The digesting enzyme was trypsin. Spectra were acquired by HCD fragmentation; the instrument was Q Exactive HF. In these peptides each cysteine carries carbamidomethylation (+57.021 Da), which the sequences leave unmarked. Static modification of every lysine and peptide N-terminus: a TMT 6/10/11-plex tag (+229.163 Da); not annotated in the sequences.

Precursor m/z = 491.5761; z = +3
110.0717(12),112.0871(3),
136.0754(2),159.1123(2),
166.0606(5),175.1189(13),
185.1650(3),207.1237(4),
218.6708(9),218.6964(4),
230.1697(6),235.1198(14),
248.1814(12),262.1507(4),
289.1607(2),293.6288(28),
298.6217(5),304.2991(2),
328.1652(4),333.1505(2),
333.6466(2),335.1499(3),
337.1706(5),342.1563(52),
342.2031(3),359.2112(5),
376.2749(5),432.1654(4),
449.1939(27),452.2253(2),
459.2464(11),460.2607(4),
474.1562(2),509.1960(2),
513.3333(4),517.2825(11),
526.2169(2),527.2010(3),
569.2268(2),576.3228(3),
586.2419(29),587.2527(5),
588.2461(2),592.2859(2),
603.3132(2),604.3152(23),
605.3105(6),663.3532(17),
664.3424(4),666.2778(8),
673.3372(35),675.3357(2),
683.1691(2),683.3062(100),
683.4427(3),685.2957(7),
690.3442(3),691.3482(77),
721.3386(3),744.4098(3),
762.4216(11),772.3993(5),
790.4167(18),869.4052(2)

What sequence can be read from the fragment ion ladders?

The precursor ion (m/z 491.5761, charge 3+) has a neutral mass of 1471.706 Da.

y ions, from the C-terminus, starting at water plus a proton (19.018):
y1 175.1189: +156.1011 = R
y2 335.1499: +160.0310 = C(+57.02)
y3 449.1939: +114.0440 = N
y5 683.3062: +234.1123 = a gap that could be A + Y, or F + S, or H + P
y? 869.4052: +186.0990 = a gap that could be W, or S + V
Last y ion to MH+: 603.31 = a stretch of undetermined residues

For the b series, read from the N-terminus and start from a proton (1.007):
b1 359.2112: +358.2039 = E with the terminal +229.16
b2 460.2607: +101.0495 = T
b3 517.2825: +57.0218 = G
b4 604.3152: +87.0327 = S
b5 691.3482: +87.0330 = S
b6 790.4167: +99.0685 = V

Partial sequence: ETGSSV[234.1123]NCR.

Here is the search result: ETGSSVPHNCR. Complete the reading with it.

PH accounts for the 234.1123 gap (calc. 234.112).
Its calculated mass is 1471.704 Da, and the precursor gives 1471.706.

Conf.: near certain
Annotated peaks: 683.31 y5, 691.35 b5, 342.16 y5²⁺, 673.34 b5-H2O, 293.63 y4²⁺, 449.19 y3, 604.32 b4, 790.42 b6, 663.35 a5, 235.12 internal PH, 175.12 y1, 110.07 imm H, 762.42 a6, 517.28 b3, 666.28 y5-NH3, 230.17 whole tag, 359.21 b1, 772.40 b6-H2O, 432.17 y3-NH3, 207.12 internal PH-CO, 460.26 b2, 112.09 imm R-NH3, 576.32 a4, 335.15 y2, 569.23 y4-NH3, 869.41 y7, 333.65 y5-NH3²⁺, 509.20 internal PHNC